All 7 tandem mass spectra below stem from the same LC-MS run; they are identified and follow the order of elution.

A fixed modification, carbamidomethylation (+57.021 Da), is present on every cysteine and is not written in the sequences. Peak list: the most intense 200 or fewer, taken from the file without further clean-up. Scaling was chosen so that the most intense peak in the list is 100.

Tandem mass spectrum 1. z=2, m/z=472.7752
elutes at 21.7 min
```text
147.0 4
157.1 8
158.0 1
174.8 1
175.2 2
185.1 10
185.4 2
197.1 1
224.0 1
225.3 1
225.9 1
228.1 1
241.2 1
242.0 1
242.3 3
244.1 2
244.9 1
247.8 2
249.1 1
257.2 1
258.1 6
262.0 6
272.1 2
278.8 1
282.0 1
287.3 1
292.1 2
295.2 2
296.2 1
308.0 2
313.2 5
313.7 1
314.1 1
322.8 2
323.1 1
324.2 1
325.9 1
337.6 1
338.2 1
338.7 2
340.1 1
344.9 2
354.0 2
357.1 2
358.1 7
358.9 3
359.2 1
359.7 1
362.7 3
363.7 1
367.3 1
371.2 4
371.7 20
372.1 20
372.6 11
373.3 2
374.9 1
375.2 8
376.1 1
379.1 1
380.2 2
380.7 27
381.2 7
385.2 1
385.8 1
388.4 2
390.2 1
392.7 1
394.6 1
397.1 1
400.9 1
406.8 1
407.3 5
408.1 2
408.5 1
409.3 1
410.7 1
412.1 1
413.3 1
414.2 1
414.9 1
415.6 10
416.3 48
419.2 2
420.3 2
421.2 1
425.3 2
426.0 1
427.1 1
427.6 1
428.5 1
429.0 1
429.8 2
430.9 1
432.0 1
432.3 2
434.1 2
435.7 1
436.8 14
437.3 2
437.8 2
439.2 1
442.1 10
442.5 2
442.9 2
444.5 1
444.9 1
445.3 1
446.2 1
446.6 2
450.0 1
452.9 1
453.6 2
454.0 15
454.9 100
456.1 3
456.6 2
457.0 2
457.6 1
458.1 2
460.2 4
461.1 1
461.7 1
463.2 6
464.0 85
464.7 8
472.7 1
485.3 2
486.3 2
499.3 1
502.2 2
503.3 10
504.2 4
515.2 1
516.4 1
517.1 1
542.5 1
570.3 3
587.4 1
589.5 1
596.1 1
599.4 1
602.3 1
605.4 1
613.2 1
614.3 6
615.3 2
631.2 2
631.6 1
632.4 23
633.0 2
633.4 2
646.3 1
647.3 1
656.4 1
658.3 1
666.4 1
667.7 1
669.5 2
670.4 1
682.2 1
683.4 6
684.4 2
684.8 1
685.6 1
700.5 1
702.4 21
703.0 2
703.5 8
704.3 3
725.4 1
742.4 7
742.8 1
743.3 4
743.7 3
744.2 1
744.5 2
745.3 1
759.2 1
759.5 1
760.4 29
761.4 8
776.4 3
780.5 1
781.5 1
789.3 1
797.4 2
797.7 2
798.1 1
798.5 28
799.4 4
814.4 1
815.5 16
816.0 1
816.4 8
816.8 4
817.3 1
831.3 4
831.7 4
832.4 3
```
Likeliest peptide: LAQEKLDK
Confidence: high
Protein: Dicarboxylate transporter 1, chloroplastic (DIT1, Q9LXV3)
Position in protein: 338-345
Stretches of unproven order: none
Fragment matches:
ion	m/z
a2	157.1
b2	185.1
b3	313.2
y3	375.2
y3 13C	376.1
y6^2	380.7
y7^2	416.3
b4-NH3	425.3
b4	442.1
precursor-H2O^2	464.0
precursor-NH3^2	464.7
y4-H2O	485.3
y4	503.3
y4 13C	504.2
b5	570.3
y5-H2O	614.3
y5-H2O 13C	615.3
y5	632.4
b6	683.4
b6 13C	684.4
y6-H2O	742.4
y6	760.4
y6 13C	761.4
b7	798.5
b7 13C	799.4

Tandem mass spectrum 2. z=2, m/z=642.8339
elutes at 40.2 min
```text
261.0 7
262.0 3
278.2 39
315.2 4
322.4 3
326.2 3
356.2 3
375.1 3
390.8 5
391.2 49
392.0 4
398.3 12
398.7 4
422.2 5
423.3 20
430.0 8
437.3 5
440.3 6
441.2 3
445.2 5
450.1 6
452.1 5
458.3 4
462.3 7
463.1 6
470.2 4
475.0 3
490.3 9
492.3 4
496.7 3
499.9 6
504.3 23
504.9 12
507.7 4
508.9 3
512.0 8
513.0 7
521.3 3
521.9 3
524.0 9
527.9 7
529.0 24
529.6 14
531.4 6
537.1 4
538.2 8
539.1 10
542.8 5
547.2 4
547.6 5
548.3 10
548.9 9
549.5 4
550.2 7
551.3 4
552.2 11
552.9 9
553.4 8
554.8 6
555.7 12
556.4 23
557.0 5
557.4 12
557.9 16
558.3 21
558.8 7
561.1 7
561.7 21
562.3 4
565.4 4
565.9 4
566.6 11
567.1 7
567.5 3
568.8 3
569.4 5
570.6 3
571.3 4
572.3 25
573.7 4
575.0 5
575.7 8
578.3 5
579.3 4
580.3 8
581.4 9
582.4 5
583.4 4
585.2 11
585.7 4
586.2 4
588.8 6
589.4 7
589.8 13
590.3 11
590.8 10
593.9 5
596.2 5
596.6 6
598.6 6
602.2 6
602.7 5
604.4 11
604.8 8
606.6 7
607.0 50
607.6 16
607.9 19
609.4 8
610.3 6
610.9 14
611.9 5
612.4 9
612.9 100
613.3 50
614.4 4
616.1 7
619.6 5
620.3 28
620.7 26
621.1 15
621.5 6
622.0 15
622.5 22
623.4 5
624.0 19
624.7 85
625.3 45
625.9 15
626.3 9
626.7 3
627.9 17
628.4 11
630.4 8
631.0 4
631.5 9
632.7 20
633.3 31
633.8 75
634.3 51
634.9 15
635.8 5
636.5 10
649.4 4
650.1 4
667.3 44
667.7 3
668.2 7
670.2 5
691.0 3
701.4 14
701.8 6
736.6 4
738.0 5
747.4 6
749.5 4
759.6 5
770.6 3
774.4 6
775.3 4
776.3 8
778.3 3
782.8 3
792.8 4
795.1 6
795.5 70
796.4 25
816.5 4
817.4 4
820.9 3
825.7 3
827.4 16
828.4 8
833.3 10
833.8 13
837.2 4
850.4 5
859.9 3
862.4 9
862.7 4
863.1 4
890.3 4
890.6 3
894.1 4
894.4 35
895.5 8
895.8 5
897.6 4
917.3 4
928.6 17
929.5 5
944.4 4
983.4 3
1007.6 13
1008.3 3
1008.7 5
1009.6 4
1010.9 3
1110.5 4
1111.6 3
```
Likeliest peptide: YNLVKEDFTR
Confidence: high
Stretches of unproven order: Y1-N2, F8-T9
Fragment matches:
ion	m/z
b2	278.2
b3	391.2
y6^2	398.3
y3	423.3
a4	462.3
b4	490.3
y8^2	504.3
precursor-H2O^2	633.8
y5-H2O	649.4
y5	667.3
b6	747.4
y6	795.5
y6 13C	796.4
b7	862.4
y7	894.4
y7 13C	895.5
y8	1007.6
b9	1110.5
b9 13C	1111.6

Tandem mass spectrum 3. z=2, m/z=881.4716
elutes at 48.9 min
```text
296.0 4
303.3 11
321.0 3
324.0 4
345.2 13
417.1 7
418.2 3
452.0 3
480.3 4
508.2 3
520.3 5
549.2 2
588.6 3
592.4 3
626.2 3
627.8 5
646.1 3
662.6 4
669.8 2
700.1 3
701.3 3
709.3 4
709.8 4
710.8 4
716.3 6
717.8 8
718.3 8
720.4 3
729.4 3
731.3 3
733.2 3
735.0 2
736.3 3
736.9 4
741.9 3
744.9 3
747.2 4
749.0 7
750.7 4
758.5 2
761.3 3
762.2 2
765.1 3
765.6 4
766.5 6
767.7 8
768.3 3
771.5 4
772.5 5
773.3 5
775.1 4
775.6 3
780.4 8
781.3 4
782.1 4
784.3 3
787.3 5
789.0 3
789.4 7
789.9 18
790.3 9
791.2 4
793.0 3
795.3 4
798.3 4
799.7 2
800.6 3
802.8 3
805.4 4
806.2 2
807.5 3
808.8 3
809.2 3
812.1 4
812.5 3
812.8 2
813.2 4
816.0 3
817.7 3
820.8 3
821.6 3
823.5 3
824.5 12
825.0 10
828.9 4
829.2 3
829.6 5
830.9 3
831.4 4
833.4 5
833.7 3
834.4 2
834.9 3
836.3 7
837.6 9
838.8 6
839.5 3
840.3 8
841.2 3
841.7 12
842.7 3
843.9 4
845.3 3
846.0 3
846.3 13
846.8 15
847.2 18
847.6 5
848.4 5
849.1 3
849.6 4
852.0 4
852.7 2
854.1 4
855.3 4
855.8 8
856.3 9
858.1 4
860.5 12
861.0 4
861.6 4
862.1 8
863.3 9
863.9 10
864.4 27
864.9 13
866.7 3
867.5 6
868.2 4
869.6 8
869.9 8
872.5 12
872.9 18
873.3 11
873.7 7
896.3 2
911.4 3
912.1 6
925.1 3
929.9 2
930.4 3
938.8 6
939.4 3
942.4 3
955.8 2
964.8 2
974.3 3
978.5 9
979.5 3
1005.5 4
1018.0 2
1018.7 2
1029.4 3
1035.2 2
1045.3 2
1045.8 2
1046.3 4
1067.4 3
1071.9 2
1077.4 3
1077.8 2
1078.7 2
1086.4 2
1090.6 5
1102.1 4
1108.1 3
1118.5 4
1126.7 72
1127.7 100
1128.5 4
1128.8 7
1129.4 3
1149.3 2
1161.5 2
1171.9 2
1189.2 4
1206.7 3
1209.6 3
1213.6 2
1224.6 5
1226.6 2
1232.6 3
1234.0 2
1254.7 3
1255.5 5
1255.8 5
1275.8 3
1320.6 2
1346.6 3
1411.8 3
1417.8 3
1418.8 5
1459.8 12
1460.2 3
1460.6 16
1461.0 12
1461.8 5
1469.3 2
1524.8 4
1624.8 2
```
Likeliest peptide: AICYKPGSLQLLDQR
Confidence: high
Stretches of unproven order: P6-G7, S8-Q10, L11-D13, Q14-R15
Fragment matches:
ion	m/z
y2	303.3
b3	345.2
a4	480.3
b4	508.2
y13^2	789.9
b7	790.3
b7 13C	791.2
y14^2	846.3
b8-NH3	860.5
y7-H2O	867.5
precursor-H2O^2	872.9
b10	1118.5
y10	1126.7
b13	1459.8

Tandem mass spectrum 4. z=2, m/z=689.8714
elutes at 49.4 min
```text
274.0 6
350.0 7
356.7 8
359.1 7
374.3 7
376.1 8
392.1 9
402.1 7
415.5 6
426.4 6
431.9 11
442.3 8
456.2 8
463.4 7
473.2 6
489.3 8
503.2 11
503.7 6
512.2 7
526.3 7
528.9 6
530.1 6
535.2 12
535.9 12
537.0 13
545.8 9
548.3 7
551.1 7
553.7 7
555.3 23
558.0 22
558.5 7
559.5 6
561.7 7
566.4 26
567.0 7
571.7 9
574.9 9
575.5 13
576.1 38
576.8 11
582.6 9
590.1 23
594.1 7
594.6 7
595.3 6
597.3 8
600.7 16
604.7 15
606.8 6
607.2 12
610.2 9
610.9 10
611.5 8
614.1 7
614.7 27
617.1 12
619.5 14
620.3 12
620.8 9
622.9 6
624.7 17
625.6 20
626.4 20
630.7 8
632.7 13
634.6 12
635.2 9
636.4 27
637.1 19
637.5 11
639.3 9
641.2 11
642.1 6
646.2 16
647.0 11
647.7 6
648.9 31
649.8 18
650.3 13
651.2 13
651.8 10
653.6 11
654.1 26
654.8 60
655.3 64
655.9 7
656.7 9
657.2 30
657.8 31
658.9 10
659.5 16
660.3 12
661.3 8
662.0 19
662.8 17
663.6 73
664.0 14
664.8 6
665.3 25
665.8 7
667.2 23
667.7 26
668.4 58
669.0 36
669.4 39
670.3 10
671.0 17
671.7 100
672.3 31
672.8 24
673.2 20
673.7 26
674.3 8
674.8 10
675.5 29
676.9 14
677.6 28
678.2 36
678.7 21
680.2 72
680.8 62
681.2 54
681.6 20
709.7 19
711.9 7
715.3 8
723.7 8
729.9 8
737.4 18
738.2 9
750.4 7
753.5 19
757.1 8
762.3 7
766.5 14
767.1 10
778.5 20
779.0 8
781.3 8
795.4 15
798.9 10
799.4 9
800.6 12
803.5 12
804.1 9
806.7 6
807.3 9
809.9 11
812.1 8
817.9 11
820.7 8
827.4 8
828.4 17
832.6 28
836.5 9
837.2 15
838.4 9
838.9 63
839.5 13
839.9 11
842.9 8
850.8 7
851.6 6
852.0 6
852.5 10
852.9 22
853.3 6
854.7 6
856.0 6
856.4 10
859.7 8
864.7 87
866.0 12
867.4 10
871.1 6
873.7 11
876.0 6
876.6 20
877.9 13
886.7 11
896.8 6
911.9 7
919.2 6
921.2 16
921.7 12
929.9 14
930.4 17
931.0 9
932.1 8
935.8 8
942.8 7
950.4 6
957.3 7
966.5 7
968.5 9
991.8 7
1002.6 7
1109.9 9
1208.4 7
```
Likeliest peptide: GIVDQLYSEAKR
Confidence: fairly high
Stretches of unproven order: G1-L6, Y7-S8, A10-R12
Fragment matches:
ion	m/z
y3	374.3
y4	503.2
b6	626.4
precursor-H2O^2	680.8
y6	753.5

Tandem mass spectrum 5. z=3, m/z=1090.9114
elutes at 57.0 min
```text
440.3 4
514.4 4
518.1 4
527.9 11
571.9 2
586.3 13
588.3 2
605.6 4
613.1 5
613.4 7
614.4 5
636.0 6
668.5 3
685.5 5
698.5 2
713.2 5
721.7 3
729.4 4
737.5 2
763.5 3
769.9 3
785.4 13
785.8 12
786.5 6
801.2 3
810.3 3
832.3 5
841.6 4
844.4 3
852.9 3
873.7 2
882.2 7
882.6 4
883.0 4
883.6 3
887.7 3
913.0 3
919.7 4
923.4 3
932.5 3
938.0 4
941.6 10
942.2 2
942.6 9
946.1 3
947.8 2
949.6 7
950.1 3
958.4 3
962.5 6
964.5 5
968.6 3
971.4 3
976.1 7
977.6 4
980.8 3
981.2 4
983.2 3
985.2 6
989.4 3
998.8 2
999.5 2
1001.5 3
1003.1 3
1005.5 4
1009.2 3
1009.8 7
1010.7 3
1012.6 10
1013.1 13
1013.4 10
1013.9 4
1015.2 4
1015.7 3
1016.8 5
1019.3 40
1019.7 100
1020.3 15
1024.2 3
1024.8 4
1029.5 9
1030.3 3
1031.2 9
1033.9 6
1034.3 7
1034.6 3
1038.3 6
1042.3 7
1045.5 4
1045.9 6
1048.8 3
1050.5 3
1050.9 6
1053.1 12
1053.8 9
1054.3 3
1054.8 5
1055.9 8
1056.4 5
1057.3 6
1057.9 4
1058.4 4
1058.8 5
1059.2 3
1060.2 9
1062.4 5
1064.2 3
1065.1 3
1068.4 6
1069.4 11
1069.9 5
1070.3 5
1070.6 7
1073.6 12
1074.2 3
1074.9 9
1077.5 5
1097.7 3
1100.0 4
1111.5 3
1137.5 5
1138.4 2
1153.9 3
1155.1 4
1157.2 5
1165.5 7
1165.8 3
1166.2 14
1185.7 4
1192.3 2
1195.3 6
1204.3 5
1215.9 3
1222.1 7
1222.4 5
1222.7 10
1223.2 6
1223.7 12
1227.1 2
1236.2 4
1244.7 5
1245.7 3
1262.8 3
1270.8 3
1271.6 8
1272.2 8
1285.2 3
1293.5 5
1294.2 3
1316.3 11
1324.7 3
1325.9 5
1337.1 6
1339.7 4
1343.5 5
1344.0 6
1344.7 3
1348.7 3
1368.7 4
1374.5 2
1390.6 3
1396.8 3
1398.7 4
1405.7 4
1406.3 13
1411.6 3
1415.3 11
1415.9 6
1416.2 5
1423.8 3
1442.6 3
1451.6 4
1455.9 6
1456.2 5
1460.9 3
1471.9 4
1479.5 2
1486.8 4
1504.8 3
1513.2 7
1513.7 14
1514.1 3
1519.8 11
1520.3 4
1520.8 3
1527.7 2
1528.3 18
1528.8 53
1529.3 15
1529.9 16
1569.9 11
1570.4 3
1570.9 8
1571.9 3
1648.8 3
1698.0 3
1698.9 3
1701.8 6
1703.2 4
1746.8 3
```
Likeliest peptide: SKPETGEVIGVFESLQPSDTDLGAKVPKDVK
Confidence: high
Stretches of unproven order: S1-K2, P3-E4, T5-E7, V8-V11, E13-S14, P17-D19, T20-D21, L22-K25, P27-D29, V30-K31
Fragment matches:
ion	m/z
y10^2	527.9
y5	586.3
y6	685.5
b7	729.4
y15^2	785.4
y9 or b9	941.6
y29^3	1019.3
b11	1097.7
b12	1244.7
b12 13C	1245.7
y12	1270.8
y24^2	1272.2
y27-H2O^2	1406.3
y27^2	1415.3
b14	1460.9
b29^2	1513.7
y29^2	1528.3
y15	1569.9
y16	1698.0
y16 13C	1698.9

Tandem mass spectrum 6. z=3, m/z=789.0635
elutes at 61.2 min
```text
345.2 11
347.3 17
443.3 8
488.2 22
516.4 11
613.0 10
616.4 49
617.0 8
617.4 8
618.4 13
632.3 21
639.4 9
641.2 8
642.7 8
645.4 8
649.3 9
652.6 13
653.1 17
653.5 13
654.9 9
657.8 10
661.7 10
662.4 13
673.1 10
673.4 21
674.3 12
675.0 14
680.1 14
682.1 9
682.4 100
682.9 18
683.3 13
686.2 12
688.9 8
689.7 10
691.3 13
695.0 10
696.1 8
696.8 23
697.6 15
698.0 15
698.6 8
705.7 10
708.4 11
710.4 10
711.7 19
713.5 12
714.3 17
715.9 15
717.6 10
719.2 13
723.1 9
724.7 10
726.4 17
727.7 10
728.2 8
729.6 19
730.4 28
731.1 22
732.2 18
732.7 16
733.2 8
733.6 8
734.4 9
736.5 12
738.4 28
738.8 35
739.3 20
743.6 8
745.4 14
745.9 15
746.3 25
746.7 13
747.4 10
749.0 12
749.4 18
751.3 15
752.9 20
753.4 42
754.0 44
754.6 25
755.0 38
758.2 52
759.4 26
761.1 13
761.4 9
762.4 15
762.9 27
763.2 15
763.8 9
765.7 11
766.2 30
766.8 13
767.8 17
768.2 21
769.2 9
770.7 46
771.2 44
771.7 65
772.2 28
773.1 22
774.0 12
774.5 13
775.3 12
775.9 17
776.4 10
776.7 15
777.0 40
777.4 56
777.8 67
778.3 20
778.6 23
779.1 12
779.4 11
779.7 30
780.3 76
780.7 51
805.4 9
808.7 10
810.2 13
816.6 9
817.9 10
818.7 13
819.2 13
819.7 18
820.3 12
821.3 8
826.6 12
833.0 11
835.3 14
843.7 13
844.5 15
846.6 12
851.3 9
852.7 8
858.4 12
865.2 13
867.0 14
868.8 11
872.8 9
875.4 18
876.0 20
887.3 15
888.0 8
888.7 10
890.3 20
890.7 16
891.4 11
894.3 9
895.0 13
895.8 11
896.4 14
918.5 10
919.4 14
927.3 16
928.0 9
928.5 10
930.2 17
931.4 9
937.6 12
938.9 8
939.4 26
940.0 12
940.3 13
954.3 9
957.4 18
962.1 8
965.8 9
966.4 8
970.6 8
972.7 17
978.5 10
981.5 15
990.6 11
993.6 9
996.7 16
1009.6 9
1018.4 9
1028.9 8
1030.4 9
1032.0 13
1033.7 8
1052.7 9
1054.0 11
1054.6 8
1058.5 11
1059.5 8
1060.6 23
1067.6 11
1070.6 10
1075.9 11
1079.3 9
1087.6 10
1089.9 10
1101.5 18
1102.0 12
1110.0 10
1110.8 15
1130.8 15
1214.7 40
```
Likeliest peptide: SKDIMSDIPTFSAENLQNNLK
Confidence: high
Stretches of unproven order: S1-S6, P9-A13, E14-L16, Q17-K21
Fragment matches:
ion	m/z
y5	616.4
b6-NH3	645.4
b6	662.4
y13^2	738.8
b7	777.4
y15^2	852.7
y8	972.7

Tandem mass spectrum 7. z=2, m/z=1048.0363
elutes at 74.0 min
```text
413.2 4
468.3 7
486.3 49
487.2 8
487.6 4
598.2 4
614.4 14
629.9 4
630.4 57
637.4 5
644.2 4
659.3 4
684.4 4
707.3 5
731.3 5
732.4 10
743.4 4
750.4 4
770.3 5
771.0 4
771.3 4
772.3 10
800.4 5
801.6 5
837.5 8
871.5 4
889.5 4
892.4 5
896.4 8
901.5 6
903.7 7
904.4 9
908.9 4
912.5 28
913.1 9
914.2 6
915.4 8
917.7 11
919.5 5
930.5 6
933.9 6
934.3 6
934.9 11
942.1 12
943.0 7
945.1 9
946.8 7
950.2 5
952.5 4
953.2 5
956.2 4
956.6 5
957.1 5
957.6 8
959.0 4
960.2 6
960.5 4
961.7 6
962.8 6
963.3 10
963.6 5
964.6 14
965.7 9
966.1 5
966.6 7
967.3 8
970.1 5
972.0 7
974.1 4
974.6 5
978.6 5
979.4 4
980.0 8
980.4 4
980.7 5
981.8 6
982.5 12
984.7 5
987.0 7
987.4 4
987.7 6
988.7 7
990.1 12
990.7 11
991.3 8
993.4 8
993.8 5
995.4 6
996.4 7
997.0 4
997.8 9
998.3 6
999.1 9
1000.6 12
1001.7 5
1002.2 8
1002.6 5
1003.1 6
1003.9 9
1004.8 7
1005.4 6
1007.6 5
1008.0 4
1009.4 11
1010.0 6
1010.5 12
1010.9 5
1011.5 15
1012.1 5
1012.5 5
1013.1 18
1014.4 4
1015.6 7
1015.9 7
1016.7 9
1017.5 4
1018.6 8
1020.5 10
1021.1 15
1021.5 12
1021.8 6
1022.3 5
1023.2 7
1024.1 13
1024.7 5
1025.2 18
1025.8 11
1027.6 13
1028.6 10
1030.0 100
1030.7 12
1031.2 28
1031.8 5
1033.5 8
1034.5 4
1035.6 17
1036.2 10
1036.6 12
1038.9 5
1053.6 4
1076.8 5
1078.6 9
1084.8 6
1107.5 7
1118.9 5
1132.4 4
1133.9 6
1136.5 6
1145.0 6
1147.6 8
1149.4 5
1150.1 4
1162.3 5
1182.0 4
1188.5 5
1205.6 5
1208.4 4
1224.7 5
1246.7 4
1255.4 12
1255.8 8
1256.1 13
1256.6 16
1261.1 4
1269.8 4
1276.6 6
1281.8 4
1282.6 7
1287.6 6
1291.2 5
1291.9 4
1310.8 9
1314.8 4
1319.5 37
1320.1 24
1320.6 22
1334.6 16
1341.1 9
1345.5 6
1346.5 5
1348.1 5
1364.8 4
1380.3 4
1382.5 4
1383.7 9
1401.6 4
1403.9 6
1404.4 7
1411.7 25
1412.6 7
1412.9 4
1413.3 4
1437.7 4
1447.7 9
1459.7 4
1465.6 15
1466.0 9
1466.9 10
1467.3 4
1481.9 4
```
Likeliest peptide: GLTPDTVTYCMLIPLLCK
Confidence: fairly high
Stretches of unproven order: G1-T3, P4-V7, C10-L12, P14-K18
Fragment matches:
ion	m/z
y5	630.4
b7	684.4
y6	743.4
y15^2	912.5
y9	1147.6
y10	1310.8
b12-H2O	1334.6
y11	1411.7
y11 13C	1412.6
b13-H2O	1447.7
b13	1465.6

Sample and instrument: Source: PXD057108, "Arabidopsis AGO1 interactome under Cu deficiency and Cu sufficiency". In terms of species, the sample is from Arabidopsis thaliana. Seedlings grown 12 days on Cu-sufficient or Cu-deficient plates; TST-AGO1 complexes purified on Strep-Tactin XT; short SDS-PAGE, in-gel trypsin digestion, C18 desalting; nanoLC C18 60 min gradient, Orbitrap Fusion positive DDA Top50 with CID ion-trap MS/MS. Digestion was done with trypsin. Acquired on Orbitrap Fusion with CID. MS2 resolution: low (0.5 m/z tolerance).